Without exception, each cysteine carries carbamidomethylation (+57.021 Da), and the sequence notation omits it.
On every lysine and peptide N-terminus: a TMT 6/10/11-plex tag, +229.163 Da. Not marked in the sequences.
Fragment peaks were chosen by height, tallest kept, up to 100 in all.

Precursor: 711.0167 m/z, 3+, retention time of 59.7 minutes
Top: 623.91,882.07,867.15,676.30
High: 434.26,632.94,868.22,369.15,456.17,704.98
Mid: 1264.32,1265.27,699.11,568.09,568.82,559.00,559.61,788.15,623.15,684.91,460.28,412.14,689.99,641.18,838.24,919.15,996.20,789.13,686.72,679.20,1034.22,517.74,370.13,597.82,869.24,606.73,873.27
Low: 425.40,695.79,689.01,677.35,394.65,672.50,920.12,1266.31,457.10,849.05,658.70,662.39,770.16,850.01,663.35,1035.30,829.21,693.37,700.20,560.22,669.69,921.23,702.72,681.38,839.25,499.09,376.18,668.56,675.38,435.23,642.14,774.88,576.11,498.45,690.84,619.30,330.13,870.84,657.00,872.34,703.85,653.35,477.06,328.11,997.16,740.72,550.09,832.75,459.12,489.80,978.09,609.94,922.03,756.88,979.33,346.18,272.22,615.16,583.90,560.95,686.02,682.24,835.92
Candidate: MSLQVMDTEPEGQSPPR, 99%
PTMs: only the fixed ones | Elemental formula: C86[13C]4H148N23[15N]O31S2 | Explained intensity: 69% | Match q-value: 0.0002 | From protein: Phospholipid phosphatase-related protein type 4 (Plppr4, Q7TME0) | Protein positions: 461-477 | Precursor neutral mass: 2130.028 Da
Peaks accounted for: 369.15: y3+; 370.13: y3+ M+1; 434.26: y8++; 456.17: y4+; 457.10: y4+ M+1; 559.00: b8-H2O++; 568.09: b8++; 606.73: y11++; 623.15: y6-H2O+; 623.91: b9-H2O++; 632.94: b9++; 641.18: y6+; 642.14: y6+ M+1; 689.01: b4+; 704.98: p-H2O+++; 770.16: y7+; 788.15: b5+; 789.13: b5+ M+1; 829.21: b13-H2O++; 838.24: b13++; 867.15: y8+; 868.22: y8+ M+1; 882.07: b14++; 919.15: b6+; 920.12: b6+ M+1; 996.20: y9+; 997.16: y9+ M+1; 1034.22: b7+; 1035.30: b7+ M+1; 1264.32: b9+; 1265.27: b9+ M+1

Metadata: Taxon: Mus musculus. Proteins were proteolysed with trypsin. The data were collected using CID fragmentation. Low-resolution MS/MS; allow 0.5 m/z on fragment masses.